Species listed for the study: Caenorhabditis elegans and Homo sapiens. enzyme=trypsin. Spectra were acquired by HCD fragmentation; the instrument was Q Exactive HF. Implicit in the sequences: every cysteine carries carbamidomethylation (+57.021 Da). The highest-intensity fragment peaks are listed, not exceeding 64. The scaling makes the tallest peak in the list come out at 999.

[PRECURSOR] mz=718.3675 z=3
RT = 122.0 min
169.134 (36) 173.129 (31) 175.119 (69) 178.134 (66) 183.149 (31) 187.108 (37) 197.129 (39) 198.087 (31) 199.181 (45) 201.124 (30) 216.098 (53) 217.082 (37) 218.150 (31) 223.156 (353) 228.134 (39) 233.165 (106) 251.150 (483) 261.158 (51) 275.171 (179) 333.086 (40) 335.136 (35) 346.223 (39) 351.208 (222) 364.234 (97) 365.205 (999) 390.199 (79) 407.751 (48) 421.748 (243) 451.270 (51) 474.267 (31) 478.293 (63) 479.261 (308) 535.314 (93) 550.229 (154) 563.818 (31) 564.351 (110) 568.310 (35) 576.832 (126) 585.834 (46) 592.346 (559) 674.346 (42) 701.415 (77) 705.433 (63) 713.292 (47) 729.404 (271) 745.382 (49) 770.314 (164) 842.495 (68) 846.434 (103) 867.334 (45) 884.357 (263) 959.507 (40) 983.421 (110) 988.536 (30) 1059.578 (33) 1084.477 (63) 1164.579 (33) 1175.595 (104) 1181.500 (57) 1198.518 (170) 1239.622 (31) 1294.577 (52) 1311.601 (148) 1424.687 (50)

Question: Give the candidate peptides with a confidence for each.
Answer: HLIDLHIINTVNGYCDGAK
Confidence: almost certain

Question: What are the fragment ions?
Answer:
ion	m/z
internal-NT-H2O	198.087
y2-NH3	201.124
internal-NT	216.098
y2	218.150
a2	223.156
internal-IN	228.134
b2	251.150
y3	275.171
internal-CDG	333.086
internal-NGY	335.136
b3-H2O	346.223
b3	364.234
b6^2	365.205
y4	390.199
b7^2	421.748
a4	451.270
b8^2	478.293
b4	479.261
b9^2	535.314
y5	550.229
a5	564.351
b10-H2O^2	576.832
b10^2	585.834
b5	592.346
y6	713.292
b6	729.404
y7	770.314
b7	842.495
y8-NH3	867.334
y8	884.357
y9	983.421
y10	1084.477
y11-NH3	1181.500
y11	1198.518
y12-NH3	1294.577
y12	1311.601
y13	1424.687

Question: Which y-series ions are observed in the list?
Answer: y2, y3, y4, y5, y6, y7, y8, y9, y10, y11, y12 and y13.

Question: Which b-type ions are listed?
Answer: b2, b3, b4, b5, b6, b7, b8, b9 and b10.

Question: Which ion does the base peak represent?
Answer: You are looking at b6^2 at m/z 365.205, which corresponds to the first 6 residues (HLIDLH), charge 2+.

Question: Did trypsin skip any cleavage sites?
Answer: No site was missed.